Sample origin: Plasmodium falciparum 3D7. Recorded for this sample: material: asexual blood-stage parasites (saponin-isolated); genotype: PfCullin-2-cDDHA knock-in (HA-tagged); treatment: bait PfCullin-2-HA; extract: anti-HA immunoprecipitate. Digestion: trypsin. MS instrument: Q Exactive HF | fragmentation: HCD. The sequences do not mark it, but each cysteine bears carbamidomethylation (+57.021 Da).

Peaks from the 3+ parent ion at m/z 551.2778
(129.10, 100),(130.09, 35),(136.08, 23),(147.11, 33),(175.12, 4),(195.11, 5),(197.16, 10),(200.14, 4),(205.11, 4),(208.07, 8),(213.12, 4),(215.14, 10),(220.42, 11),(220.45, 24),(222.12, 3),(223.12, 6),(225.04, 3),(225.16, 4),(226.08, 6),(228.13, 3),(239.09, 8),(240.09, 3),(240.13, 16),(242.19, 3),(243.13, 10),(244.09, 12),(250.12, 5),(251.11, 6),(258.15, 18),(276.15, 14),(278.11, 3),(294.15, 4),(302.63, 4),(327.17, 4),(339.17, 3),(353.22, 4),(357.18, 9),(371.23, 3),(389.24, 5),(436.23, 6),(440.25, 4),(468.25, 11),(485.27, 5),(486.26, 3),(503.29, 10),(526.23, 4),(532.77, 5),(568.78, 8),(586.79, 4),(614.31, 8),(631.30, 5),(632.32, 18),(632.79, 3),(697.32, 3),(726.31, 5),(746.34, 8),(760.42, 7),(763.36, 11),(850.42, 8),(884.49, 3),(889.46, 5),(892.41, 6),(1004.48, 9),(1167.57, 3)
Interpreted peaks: y_1 = 147.11, y_2 = 276.15, y_3 = 389.24, y_4 = 503.29, y_5 = 632.32, y_6 = 760.42, y_7 = 889.46, y_8 = 1004.48, y_9 = 1167.57, b_2 = 242.19, b_3 = 371.23, b_4 = 485.27, b_4^2 = 243.13, b_6 = 763.36, b_7 = 892.41, y_1-H2O = 129.10, y_1-NH3 = 130.09, y_2-H2O = 258.15, y_4-NH3 = 486.26, y_5-H2O = 614.31, y_7-H2O^2 = 436.23, y_10-NH3^2 = 632.79, y_11-NH3^2 = 697.32, b_2-NH3 = 225.16, b_3-H2O = 353.22, b_4-NH3 = 468.25, b_5-NH3 = 631.30, b_6-NH3 = 746.34, int NL-CO = 200.14, int EN-H2O = 226.08, int NL = 228.13, int EN = 244.09, int NY-CO = 250.12, int NY = 278.11, int LEN-H2O = 339.17, int LEN = 357.18, Imm-Y = 136.08
Candidate sequences:
1. KLENYDEKENLEK, 0.99
Modified residues: none
Theoretical neutral mass: 1650.8101 Da
Cleavages seen: 11 of 12
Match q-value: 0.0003
From protein: Ubiquitin-like protein, putative (PF3D7_0922100, Q8I2T2)
Position in protein: 385-397
Order not shown by the fragments: K1-L2